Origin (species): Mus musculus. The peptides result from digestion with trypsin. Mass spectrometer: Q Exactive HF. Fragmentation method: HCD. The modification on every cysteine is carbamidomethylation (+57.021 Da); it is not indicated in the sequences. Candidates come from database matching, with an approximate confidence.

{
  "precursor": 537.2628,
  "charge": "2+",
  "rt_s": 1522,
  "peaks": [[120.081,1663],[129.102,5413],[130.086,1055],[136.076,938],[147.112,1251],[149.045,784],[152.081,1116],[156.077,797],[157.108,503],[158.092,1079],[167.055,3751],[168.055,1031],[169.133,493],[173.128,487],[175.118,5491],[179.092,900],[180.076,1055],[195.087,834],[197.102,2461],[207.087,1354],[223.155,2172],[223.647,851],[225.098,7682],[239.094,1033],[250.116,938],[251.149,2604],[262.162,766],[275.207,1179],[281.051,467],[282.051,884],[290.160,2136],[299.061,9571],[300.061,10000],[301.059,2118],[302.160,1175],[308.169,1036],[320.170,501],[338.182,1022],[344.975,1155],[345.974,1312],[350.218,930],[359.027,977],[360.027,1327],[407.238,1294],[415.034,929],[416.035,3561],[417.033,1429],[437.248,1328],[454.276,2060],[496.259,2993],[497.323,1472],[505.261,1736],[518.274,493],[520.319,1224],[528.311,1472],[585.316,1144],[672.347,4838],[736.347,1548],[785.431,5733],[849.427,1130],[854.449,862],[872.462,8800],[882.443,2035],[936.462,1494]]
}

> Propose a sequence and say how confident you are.
HSISMPVM[+15.9949]R
Assignment confidence: 0.85
Other possibilities: HSISM[+15.9949]PVMR - 0.15

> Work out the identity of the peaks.
- 157.108: y1-H2O
- 158.092: y1-NH3
- 175.118: y1
- 197.102: a2
- 207.087: b2-H2O
- 225.098: b2
- 320.170: b3-H2O
- 338.182: b3
- 454.276: y4-CH4SO
- 505.261: precursor-CH4SO++
- 518.274: y4
- 585.316: y5-CH4SO
- 672.347: y6-CH4SO
- 736.347: y6
- 785.431: y7-CH4SO
- 849.427: y7
- 872.462: y8-CH4SO
- 936.462: y8

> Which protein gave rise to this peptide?
Tumor protein D54 (Tpd52l2, Q9CYZ2), residues 165 to 173.

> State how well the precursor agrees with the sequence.
Referenced to the computed m/z of 537.2652, the error is -4.4 ppm.